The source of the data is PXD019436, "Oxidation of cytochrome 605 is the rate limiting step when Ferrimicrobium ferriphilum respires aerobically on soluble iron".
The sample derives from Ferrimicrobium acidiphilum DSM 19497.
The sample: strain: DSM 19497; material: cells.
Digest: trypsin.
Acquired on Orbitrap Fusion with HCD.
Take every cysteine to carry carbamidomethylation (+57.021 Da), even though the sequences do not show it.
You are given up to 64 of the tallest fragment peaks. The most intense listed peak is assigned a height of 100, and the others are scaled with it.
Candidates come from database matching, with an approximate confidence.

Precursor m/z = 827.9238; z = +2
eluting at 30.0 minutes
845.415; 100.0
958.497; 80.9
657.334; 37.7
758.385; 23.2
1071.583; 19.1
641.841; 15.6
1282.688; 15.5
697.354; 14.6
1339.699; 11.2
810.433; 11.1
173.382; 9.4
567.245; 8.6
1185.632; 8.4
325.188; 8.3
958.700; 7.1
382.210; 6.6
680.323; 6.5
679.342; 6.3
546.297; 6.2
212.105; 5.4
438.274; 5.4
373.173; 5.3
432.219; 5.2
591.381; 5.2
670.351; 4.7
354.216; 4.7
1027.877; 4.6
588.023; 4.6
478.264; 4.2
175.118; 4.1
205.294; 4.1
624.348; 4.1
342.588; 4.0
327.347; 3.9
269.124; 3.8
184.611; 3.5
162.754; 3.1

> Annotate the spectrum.
y1 175.118, PN internal 212.105, GPN internal 269.124, PNL internal 325.188, b4 373.173, LGPN internal 382.210, y4 432.219, PNLI internal 438.274, b6-NH3 567.245, y12^2 641.841, y6 657.334, y13^2 670.351, b7-H2O 679.342, b7-NH3 680.323, b7 697.354, y7 758.385, b8 810.433, y8 845.415, y9 958.497, y10 1071.583, y11 1185.632, y12 1282.688, y13 1339.699

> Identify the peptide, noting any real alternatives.
SDLGPNLISTPQGAER [confident]

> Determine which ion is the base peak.
m/z 845.415 represents y8, namely the last 8 residues (STPQGAER), charge 1+.